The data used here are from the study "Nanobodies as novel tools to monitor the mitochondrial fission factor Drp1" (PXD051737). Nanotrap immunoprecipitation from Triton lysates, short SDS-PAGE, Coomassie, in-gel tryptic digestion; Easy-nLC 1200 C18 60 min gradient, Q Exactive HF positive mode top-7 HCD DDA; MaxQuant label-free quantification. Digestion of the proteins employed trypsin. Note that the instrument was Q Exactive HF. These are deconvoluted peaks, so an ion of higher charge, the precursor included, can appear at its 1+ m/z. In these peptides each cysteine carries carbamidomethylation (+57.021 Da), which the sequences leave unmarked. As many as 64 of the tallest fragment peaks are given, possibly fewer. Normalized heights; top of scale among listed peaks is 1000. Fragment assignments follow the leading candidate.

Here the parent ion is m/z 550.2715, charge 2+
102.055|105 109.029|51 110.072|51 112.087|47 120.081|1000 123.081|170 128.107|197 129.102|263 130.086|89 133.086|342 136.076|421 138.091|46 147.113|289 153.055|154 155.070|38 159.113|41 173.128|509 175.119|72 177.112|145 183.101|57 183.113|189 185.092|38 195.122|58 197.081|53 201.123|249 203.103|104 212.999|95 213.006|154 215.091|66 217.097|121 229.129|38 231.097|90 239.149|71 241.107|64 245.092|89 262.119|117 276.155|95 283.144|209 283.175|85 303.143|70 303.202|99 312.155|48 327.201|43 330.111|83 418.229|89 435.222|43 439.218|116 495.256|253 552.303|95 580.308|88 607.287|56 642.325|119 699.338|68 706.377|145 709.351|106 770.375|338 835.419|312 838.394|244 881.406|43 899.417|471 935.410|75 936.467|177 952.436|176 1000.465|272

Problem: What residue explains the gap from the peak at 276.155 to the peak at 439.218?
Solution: Delta = 163.063; match: tyrosine (Y) (residue mass 163.063).

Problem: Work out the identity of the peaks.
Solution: 173.128 is a2; 899.417 is y7; 136.076 is immonium Y; 770.375 is y6; 835.419 is y7-CH4SO; 147.113 is y1; 1000.465 is y8; 129.102 is y1-H2O; 201.123 is b2; 183.113 is b2-H2O; 936.467 is y8-CH4SO; 706.377 is y6-CH4SO; 439.218 is y3; 102.055 is immonium E; 276.155 is y2; 552.303 is y4; 130.086 is y1-NH3; 935.410 is b8-H2O; 699.338 is y5; 312.155 is b3-H2O; 881.406 is y7-H2O

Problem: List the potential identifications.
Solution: VTEAM[Oxidation]LYEK
Certainty: 0.99

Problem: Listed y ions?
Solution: y1, y2, y3, y4, y5, y6, y7 and y8.

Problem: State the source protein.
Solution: Polyadenylate-binding protein 1 (PABPC1, P11940), residues 22 to 30; the same sequence is also encoded elsewhere (other genes: 4).

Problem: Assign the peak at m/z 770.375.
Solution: What appears at m/z 770.375 is y6, namely the last 6 residues (AMLYEK), charge 1+.